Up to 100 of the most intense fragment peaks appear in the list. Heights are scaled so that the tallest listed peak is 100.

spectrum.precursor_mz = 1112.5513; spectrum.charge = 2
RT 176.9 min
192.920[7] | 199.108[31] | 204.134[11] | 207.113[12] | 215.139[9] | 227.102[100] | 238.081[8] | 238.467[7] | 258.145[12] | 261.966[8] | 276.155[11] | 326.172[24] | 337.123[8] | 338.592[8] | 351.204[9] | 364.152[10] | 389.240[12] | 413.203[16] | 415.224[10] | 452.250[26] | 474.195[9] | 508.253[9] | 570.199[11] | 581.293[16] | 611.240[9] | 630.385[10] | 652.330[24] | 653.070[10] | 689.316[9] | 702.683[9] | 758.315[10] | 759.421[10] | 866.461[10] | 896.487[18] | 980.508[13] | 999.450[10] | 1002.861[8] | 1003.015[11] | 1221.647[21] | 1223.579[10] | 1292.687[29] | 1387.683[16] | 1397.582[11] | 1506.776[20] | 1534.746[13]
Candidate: MSNGTNIDVAGAINTLAETFGK, 90%
PTMs: none; Share of listed intensity explained: 27%; Cleavages seen: 10 of 21; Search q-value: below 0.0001; Neutral mass: 2223.088 Da; Order not fixed by the main ion series: M1-I7, D8-V9, G11-I13, T15-L16, G21-K22
Matched peaks: y2 204.134 | y3 351.204 | y4 452.250 | y5 581.293 | y6 652.330 | y8 866.461 | y9 980.508 | y12 1221.647 | y13 1292.687 | y15 1506.776

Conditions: Organism: Chlorobaculum tepidum TLS. Lysis in S-TRAP buffer, TCEP/IAA, S-TRAP digestion, C18 desalting; nanoLC (C18, 45 min gradient for globules, 180 min for cells) on Orbitrap Fusion Lumos, DDA, HCD. Conditions of this sample: material: whole cell lysate; time: 40 hours post incubation. Digestion: trypsin. The fragments were produced by HCD.